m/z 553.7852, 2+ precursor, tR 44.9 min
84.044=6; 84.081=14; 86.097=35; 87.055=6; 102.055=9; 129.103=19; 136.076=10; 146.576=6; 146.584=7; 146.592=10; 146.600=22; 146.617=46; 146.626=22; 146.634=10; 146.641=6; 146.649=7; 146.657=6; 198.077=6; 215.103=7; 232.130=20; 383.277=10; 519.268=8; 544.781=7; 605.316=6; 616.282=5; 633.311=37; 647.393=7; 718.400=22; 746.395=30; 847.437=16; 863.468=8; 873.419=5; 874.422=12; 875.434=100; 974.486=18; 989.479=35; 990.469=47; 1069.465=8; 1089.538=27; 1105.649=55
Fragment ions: {"y2 +NV": 232.130, "b4": 519.268, "b5 +N": 633.311, "b6 +L": 746.395, "b7 +E": 875.434, "b8 +N": 989.479, "y2-NH3": 215.103, "b5-NH3": 616.282, "a5": 605.316, "a6": 718.400, "a7": 847.437, "precursor-H2O^2+": 544.781, "imm. E-H2O": 84.044, "imm. L/I": 86.097, "imm. N": 87.055, "imm. E": 102.055, "imm. Y": 136.076}
Match: RQAYNLENV
Estimated confidence: 0.99
Runners-up: n/a
PTMs: none; Elemental formula: C47H75N15O16; Bonds covered: 5 of 8; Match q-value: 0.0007; Source protein: Protein polybromo-1 (PBRM1, Q86U86); Species: Homo sapiens; Precursor neutral mass: 1105.556 Da; Residues the ladder does not order: R1-Y4

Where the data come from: The sample was sourced from Homo sapiens. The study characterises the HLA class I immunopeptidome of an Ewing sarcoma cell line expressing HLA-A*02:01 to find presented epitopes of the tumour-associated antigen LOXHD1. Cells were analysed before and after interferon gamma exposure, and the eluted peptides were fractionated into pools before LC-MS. Recorded for this sample: run type: fraction series; strain: SK-N-MC expressing HLA-A*02:01; material: cells; health: Ewing sarcoma; treatment: untreated; extract: HLA class I peptides (bb7.2 immunoprecipitation); fraction: 6. The peptides were analyzed without enzymatic digestion. The instrument used was Orbitrap Fusion.